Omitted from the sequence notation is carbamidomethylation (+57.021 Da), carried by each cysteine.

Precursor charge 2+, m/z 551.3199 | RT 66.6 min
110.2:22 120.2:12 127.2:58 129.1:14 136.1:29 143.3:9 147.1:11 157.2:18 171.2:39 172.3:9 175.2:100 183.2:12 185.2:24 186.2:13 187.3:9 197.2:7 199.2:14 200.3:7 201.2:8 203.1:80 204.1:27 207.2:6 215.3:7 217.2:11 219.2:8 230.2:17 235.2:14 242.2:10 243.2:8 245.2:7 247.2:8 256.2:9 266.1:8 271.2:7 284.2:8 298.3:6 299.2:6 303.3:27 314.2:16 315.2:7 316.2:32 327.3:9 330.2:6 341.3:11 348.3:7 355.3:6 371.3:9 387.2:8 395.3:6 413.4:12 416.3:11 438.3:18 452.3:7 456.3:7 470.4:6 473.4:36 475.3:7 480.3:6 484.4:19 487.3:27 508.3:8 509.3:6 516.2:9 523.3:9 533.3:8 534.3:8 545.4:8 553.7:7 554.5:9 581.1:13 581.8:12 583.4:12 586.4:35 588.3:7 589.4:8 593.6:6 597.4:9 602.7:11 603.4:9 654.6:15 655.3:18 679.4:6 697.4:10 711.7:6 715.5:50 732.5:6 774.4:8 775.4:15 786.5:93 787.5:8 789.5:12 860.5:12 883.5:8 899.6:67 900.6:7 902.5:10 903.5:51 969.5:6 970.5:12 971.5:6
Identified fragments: 129.1 [y1-H2O]; 147.1 [y1]; 175.2 [a2]; 185.2 [b2-H2O]; 203.1 [b2]; 204.1 [y2]; 298.3 [b3-H2O]; 303.3 [y3]; 316.2 [b3]; 387.2 [b4]; 416.3 [y4]; 456.3 [y5-NH3]; 473.4 [y5]; 516.2 [b5]; 586.4 [y6]; 697.4 [y7-H2O]; 715.5 [y7]; 786.5 [y8]; 787.5 [y8+i]; 899.6 [y9]; 900.6 [y9+i]
Best match: AMLAEIGLVGK
Posterior probability: 99%
Precursor error: -1.0 ppm; Explained intensity: 42%; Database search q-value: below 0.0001

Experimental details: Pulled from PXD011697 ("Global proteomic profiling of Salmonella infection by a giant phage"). Biological source: Salmonella phage SPN3US. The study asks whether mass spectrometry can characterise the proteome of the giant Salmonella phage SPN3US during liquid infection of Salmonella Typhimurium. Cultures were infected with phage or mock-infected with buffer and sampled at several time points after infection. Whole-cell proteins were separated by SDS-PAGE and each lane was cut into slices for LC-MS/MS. Recorded for this sample: material: cells; medium: M9CA medium with glucose. Proteolysis: trypsin. Instrument of acquisition: Orbitrap Fusion Lumos. Fragment m/z values are accurate only to about 0.5.